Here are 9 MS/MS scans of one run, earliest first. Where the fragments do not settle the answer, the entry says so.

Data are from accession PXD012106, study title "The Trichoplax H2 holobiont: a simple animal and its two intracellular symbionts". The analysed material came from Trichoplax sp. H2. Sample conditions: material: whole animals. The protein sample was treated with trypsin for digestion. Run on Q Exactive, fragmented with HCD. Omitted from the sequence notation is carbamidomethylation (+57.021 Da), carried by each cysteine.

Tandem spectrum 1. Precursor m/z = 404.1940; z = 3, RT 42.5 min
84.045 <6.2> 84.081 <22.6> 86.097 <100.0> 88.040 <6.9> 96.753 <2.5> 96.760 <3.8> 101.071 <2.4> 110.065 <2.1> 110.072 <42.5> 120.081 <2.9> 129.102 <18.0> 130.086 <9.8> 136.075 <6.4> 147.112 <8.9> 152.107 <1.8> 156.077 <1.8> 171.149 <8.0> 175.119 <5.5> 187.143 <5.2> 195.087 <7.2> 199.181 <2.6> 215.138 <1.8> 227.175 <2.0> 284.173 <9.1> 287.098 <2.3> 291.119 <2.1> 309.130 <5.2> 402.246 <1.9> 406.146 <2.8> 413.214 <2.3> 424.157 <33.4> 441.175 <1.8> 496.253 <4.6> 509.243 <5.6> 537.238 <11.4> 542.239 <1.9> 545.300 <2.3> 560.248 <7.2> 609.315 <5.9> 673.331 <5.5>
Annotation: 147.11 (y1 +K) | 284.17 (y2 +H) | 413.21 (y3 +E) | 560.25 (y4 +M[+15.9949]) | 673.33 (y5 +L) | 195.09 (b2 +HG) | 309.13 (b3 +N) | 424.16 (b4 +D) | 537.24 (b5 +L) | 129.10 (y1-H2O) | 130.09 (y1-NH3) | 496.25 (y4-CH4SO) | 542.24 (y4-H2O) | 291.12 (b3-H2O) | 406.15 (b4-H2O) | 509.24 (a5) | 199.18 (internal LL-CO) | 227.18 (internal LL) | 287.10 (internal GND) | 84.05 (immonium E-H2O) | 84.08 (immonium K-NH3) | 86.10 (immonium L/I) | 88.04 (immonium D) | 110.07 (immonium H)
Proposed peptide: HGNDLLM[+15.9949]EHK via the M+1 peak 99%
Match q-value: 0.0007; Neutral mass: 1209.560 Da (M+1 peak)

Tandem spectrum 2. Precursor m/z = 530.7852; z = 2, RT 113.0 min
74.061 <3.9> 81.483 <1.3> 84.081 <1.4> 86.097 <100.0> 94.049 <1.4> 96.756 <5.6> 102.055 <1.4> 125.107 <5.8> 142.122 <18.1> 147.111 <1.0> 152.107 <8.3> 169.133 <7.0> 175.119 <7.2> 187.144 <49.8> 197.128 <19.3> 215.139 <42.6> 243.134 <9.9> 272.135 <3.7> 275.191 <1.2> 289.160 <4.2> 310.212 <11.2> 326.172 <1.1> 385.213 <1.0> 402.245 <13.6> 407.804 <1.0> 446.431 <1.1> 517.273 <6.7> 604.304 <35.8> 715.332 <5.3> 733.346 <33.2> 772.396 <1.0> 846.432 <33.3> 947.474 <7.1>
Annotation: 175.12 (y1 +R) | 289.16 (y2 +N) | 402.25 (y3 +L) | 517.27 (y4 +D) | 604.30 (y5 +S) | 733.35 (y6 +E) | 846.43 (y7 +L) | 215.14 (b2 +TL) | 272.14 (y2-NH3) | 715.33 (y6-H2O) | 197.13 (b2-H2O) | 310.21 (b3-H2O) | 74.06 (a1) | 187.14 (a2) | 243.13 (internal LE) | 86.10 (immonium L/I) | 102.06 (immonium E)
Proposed peptide: TLLESDLNR 98%
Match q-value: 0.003; Neutral mass: 1059.556 Da

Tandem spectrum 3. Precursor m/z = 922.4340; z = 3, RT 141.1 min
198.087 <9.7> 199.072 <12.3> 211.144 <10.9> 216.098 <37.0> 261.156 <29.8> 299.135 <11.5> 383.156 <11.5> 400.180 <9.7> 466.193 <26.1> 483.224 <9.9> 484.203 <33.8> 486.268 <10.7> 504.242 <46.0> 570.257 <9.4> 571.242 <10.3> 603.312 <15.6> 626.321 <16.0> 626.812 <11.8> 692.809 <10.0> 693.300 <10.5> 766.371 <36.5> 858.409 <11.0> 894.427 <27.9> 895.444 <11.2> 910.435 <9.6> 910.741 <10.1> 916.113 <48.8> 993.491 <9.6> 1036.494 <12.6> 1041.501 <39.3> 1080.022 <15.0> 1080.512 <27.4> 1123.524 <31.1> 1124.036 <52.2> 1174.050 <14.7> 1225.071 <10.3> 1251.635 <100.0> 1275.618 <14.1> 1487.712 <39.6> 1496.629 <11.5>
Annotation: 261.16 (y2 +NK) | 504.24 (y4 +NE) | 603.31 (y5 +V) | 766.37 (y6 +Y) | 894.43 (y7 +Q) | 1041.50 (y8 +F) | 1251.64 (y10 +PL) | 626.32 (y10++) | 1036.49 (y18++) | 1080.02 (y19++ +S) | 1123.52 (y20++ +S) | 1174.05 (y21++ +T) | 216.10 (b2 +QS) | 693.30 (b7) | 198.09 (b2-H2O) | 199.07 (b2-NH3) | 299.14 (b3-H2O) | 400.18 (b4-H2O) | 1496.63 (b15-NH3) | 916.11 (p-H2O+++) | 211.14 (internal PL) | 486.27 (internal QPLF)
Proposed peptide: QSTTTSSSTSDKSSQPLFQYVNENK via the M+1 peak 99%
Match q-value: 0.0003; Neutral mass: 2764.280 Da (M+1 peak)

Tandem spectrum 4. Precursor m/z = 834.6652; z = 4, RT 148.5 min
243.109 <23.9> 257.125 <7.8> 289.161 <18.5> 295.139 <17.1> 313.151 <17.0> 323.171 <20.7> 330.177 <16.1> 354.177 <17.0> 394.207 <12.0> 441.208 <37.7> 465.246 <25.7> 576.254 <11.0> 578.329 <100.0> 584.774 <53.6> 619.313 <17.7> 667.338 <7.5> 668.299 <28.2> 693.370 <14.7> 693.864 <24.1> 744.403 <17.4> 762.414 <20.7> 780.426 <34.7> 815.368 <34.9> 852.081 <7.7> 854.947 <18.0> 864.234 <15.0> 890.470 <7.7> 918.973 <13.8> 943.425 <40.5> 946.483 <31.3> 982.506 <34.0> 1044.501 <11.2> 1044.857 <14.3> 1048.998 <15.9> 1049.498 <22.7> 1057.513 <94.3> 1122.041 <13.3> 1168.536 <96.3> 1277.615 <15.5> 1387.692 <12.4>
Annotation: 289.16 (y2 +NR) | 668.30 (y5 +SYE) | 815.37 (y6 +F) | 943.43 (y7 +Q) | 1168.54 (y9 +PQ) | 584.77 (y9++) | 1057.51 (y17++) | 1277.62 (y21++) | 852.08 (y21+++) | 667.34 (b7) | 780.43 (b8 +I) | 576.25 (y9-NH3++) | 1049.00 (y17-NH3++) | 762.41 (b8-H2O) | 257.13 (internal QQ) | 295.14 (internal PSQ-H2O) | 313.15 (internal PSQ) | 323.17 (internal PPQ) | 354.18 (internal QQP) | 394.21 (internal PPQA) | 441.21 (internal PSQQ) | 465.25 (internal PPQAA) | 578.33 (internal PPQAAI) | 1049.50 (y17-NH3++ isotope)
Proposed peptide: TTPPQAAIPSQQPNRPPQQQPQQFSYENR via the M+2 peak 90%
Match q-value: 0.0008; Neutral mass: 3334.632 Da (M+2 peak)

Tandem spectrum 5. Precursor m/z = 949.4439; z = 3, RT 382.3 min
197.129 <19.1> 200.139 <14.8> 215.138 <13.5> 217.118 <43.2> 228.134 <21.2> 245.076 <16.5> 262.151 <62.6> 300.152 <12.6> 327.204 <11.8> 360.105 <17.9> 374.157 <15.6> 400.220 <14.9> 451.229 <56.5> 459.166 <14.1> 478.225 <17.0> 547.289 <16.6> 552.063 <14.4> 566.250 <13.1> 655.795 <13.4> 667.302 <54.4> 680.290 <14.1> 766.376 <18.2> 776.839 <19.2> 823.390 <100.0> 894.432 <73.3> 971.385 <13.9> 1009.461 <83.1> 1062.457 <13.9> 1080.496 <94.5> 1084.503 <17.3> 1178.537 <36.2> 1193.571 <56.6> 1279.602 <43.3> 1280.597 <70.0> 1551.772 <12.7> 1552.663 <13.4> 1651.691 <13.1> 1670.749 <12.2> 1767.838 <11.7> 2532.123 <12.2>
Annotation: 451.23 (y3 +FER) | 566.25 (y4 +D) | 667.30 (y5 +T) | 766.38 (y6 +V) | 823.39 (y7 +G) | 894.43 (y8 +A) | 1009.46 (y9 +D) | 200.14 (b2 +KA) | 400.22 (b4 +AE) | 547.29 (b5 +F) | 1080.50 (b10) | 1193.57 (b11 +I) | 1552.66 (b14 +DED) | 776.84 (b14++) | 1062.46 (b10-H2O) | 197.13 (internal TI-H2O) | 215.14 (internal TI) | 228.13 (internal AGV) | 245.08 (internal DE) | 360.11 (internal DED)
Proposed peptide: KAAEFTGNCTIDEDVLADAGVTDFER via the M+2 peak 99%
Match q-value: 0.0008; Neutral mass: 2845.310 Da (M+2 peak)

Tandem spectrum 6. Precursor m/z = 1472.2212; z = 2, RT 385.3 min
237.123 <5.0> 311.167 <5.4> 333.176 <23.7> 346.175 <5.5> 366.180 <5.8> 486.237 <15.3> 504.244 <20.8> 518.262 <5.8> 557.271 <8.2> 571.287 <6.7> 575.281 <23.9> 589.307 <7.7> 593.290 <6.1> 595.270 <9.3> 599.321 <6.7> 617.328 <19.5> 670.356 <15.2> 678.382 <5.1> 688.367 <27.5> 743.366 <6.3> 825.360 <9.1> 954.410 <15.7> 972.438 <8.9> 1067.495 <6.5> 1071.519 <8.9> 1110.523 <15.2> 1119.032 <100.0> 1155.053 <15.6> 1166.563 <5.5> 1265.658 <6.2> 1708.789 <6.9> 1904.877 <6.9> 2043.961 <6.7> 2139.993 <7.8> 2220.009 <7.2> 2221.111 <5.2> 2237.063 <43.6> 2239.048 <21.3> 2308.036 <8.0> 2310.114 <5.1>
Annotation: 333.18 (y3 +GEK) | 595.27 (y5 +FD) | 825.36 (y7 +TE) | 954.41 (y8 +E) | 1067.50 (y9 +L) | 1166.56 (y10 +V) | 2139.99 (y19) | 2237.06 (y20 +P) | 1119.03 (y20++) | 2220.01 (y20-NH3) | 1110.52 (y20-NH3++) | 504.24 (b5-H2O) | 617.33 (b6-H2O) | 688.37 (b7-H2O) | 366.18 (internal PPGN)
Proposed peptide: GTVTYIAPPGNYTINDVVLETEFDGEK via the M+1 peak 90%
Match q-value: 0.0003; Neutral mass: 2942.428 Da (M+1 peak)

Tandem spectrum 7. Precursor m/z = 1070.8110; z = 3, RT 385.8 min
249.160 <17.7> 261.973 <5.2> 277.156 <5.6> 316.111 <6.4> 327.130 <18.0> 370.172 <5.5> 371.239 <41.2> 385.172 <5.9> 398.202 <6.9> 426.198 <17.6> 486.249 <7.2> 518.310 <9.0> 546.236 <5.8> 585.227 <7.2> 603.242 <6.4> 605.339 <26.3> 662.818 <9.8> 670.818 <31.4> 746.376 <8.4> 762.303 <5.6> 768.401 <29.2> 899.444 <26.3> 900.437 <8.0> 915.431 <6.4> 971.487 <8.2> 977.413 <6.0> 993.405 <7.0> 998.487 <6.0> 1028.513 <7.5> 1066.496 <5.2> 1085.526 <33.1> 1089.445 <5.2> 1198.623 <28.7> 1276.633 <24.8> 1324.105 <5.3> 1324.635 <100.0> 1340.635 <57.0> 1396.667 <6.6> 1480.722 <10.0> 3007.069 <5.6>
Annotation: 371.24 (y3 +PVR) | 518.31 (y4 +F) | 605.34 (y5 +S) | 768.40 (y6 +Y) | 899.44 (y7 +M) | 1324.64 (y11) | 662.82 (y11++) | 1480.72 (y13 +GV) | 316.11 (b3 +EGE) | 603.24 (b5 +WT) | 993.41 (b9) | 585.23 (b5-H2O) | 327.13 (internal PDN) | 426.20 (internal VPDN)
Proposed peptide: EGEWTSM[+15.9949]GVISDGNSYGVPDNVMYSFPVR via the M+1 peak 85%
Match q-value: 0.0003; Neutral mass: 3209.411 Da (M+1 peak)

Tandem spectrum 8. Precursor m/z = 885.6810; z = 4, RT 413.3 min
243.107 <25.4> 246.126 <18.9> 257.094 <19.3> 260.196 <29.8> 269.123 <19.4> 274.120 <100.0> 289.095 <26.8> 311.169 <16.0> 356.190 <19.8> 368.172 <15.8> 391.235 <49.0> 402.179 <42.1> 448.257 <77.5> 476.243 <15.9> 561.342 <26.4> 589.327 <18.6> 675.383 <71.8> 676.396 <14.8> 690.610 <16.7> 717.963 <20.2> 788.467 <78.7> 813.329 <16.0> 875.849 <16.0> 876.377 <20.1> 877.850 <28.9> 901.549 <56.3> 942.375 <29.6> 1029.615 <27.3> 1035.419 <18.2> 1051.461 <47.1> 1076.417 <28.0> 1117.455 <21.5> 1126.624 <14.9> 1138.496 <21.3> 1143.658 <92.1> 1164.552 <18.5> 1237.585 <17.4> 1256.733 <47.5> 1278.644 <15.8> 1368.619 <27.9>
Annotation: 260.20 (y2 +IK) | 391.24 (y3 +M) | 448.26 (y4 +G) | 561.34 (y5 +I) | 675.38 (y6 +N) | 788.47 (y7 +L) | 901.55 (y8 +L) | 1029.62 (y9 +Q) | 1143.66 (y10 +N) | 1256.73 (y11 +I) | 274.12 (b2 +LC) | 402.18 (b3 +Q) | 813.33 (b14++) | 877.85 (b15++ +E) | 942.38 (b16++ +E) | 1126.62 (y10-NH3) | 246.13 (a2) | 243.11 (internal NQ) | 289.10 (internal CQ) | 356.19 (internal INQ)
Proposed peptide: LCQPDNIHVCDGSEEENATLINQLLNIGMIK via the M+1 peak 95%
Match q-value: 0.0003; Neutral mass: 3538.695 Da (M+1 peak)

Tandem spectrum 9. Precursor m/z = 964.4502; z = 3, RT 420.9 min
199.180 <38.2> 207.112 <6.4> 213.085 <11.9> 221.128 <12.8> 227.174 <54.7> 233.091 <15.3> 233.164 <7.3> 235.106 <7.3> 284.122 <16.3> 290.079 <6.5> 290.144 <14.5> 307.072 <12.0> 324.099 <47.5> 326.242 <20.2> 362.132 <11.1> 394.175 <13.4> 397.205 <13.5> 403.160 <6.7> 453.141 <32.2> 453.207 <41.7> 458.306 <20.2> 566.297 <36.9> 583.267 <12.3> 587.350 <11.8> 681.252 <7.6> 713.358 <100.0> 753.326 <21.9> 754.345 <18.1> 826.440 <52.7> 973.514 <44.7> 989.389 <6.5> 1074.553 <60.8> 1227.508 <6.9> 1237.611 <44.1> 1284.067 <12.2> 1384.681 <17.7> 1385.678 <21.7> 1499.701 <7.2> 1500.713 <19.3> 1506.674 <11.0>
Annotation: 290.14 (y2 +DR) | 453.21 (y3 +Y) | 566.30 (y4 +I) | 713.36 (y5 +F) | 826.44 (y6 +L) | 973.51 (y7 +F) | 1074.55 (y8 +T) | 1237.61 (y9 +Y) | 1384.68 (y10 +F) | 1499.70 (y11 +D) | 324.10 (b2 +YC) | 453.14 (b3 +E) | 681.25 (b5 +LD) | 753.33 (b13++) | 213.09 (internal PD) | 284.12 (internal PDA) | 290.08 (internal CE) | 397.21 (internal PDAL) | 403.16 (internal CEL) | 583.27 (internal PDALAD) | 1385.68 (y10 isotope) | 1500.71 (y11 isotope)
Proposed peptide: YCELDNKPDALADFYTFLFIYDR via the M+2 peak 80%; else YCELDN[+0.9840]KPDALADFYTFLFIYDR via the M+1 peak 20%
The extra dalton could be deamidation or an isotope peak.
Neutral mass: 2890.329 Da (M+2 peak)